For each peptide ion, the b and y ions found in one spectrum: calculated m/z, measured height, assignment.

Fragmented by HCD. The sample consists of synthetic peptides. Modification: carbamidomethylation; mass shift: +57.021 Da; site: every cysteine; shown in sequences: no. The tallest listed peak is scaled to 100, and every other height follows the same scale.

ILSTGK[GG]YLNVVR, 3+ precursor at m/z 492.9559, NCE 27
175.119	13	y1
227.175	41	b2
274.187	19	y2
300.695	1	y5++
314.207	5	b3
373.256	17	y3
487.299	68	y4
503.296	16	y7++
531.806	37	y8++
582.330	25	y9++
600.383	41	y5
625.846	100	y10++
682.388	38	y11++
714.414	2	b6
763.446	66	y6
877.478	6	b7
1005.584	4	y7
1062.605	14	y8
1163.653	1	y9

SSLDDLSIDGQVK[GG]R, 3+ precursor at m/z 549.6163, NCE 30
175.071	33	b2
175.119	18	y1
258.666	2	y3++
288.155	3	b3
322.696	1	y4++
351.206	6	y5++
403.182	8	b4
408.720	7	y6++
417.257	29	y2
465.262	6	y7++
508.778	13	y8++
516.325	33	y3
518.209	8	b5
565.320	10	y9++
622.833	7	y10++
631.293	5	b6
644.384	13	y4
680.347	20	y11++
701.405	56	y5
718.325	7	b7
736.889	11	y12++
780.405	3	y13++
816.432	100	y6
929.516	27	y7
1016.548	36	y8
1129.632	2	y9

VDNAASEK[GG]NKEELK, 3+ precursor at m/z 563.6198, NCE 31
147.113	10	y1
215.103	27	b2
260.197	12	y2
329.146	12	b3
389.239	3	y3
400.183	4	b4
501.783	3	y7++
518.282	4	y4
566.304	5	y8++
609.820	28	y9++
645.338	52	y10++
680.857	38	y11++
737.878	85	y12++
760.420	3	y6
795.392	100	y13++
1002.558	5	y7
1218.632	6	y9

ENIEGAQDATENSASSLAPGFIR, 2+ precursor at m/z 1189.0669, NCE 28
175.119	7	y1
244.093	12	b2
288.203	7	y2
357.177	3	b3
492.293	2	y4
589.346	100	y5
614.278	3	b6
660.383	37	y6
773.467	9	y7
857.364	2	b8
860.499	11	y8
928.401	2	b9
947.531	14	y9
1018.568	9	y10
1105.600	11	y11
1219.643	14	y12
1348.686	16	y13
1449.733	18	y14
1520.770	15	y15
1635.797	15	y16
1763.856	8	y17
1834.893	3	y18
1891.914	6	y19

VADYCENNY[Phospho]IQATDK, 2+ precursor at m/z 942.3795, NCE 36
147.113	28	y1
171.113	44	b2
262.140	36	y2
286.140	100	b3
363.187	53	y3
434.225	73	y4
449.203	7	b4
562.283	53	y5
675.367	44	y6
918.397	18	y7
1032.440	29	y8
1146.483	32	y9
1275.525	7	y10

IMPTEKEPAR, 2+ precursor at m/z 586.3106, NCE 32
175.119	4	y1
245.132	7	b2
343.209	9	y3
365.198	1	y6++
415.722	6	y7++
464.248	100	y8++
472.251	5	y4
529.769	14	y9++
600.346	6	y5
729.389	7	y6
830.437	8	y7
927.489	44	y8

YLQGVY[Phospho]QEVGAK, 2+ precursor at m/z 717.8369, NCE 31
147.113	13	y1
218.150	5	y2
275.171	38	y3
277.155	23	b2
374.240	23	y4
405.213	11	b3
437.689	1	y7++
462.235	6	b4
487.223	11	y8++
503.282	11	y5
515.734	3	y9++
561.303	1	b5
579.763	16	y10++
631.341	13	y6
636.305	7	y11++
874.371	54	y7
973.439	12	y8
1030.460	100	y9

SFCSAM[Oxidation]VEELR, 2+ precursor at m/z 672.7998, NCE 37
175.119	68	y1
235.108	60	b2
288.203	100	y2
395.138	23	b3
396.700	4	y6++
417.246	49	y3
546.288	70	y4
645.357	87	y5
792.392	34	y6
863.429	32	y7
950.461	49	y8
1110.492	21	y9

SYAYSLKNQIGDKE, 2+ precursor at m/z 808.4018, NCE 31
251.103	96	b2
276.155	36	y2
322.140	100	b3
391.182	11	y3
448.204	45	y4
561.288	15	y5
566.304	10	y10++
572.235	13	b5
647.836	31	y11++
683.354	37	y12++
689.346	7	y6
764.886	10	y13++
803.389	36	y7
931.484	27	y8
1044.568	30	y9
1055.516	8	b9
1131.600	50	y10
1168.600	9	b10
1294.664	23	y11
1340.648	10	b12
1365.701	11	y12

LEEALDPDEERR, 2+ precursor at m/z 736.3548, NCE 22
175.119	2	y1
243.134	2	b2
331.220	9	y2
372.177	2	b3
401.196	46	y6++
443.214	5	b4
460.263	2	y3
550.770	5	y9++
556.298	6	b5
589.305	10	y4
615.291	11	y10++
671.325	77	b6
801.385	100	y6
883.404	3	b8
1141.490	6	b10

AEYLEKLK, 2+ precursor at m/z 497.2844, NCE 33
147.113	14	y1
201.087	68	b2
260.197	15	y2
315.713	3	y5++
364.150	19	b3
388.292	23	y3
397.245	34	y6++
461.766	8	y7++
477.234	3	b4
517.334	51	y4
606.277	2	b5
630.419	64	y5
793.482	100	y6
847.456	4	b7
922.524	9	y7

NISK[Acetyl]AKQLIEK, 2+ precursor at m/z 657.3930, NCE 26
147.113	27	y1
228.134	37	b2
276.155	36	y2
315.166	5	b3
389.239	12	y3
406.735	3	b7++
463.277	6	b8++
485.272	5	b4
500.314	8	y8++
502.324	7	y4
519.819	3	b9++
543.830	100	y9++
556.309	10	b5
584.340	3	b10++
600.372	21	y10++
630.382	11	y5
684.404	4	b6
758.477	17	y6
812.462	11	b7
829.514	32	y7
925.547	18	b8
999.620	17	y8
1038.631	25	b9
1086.652	81	y9
1167.673	18	b10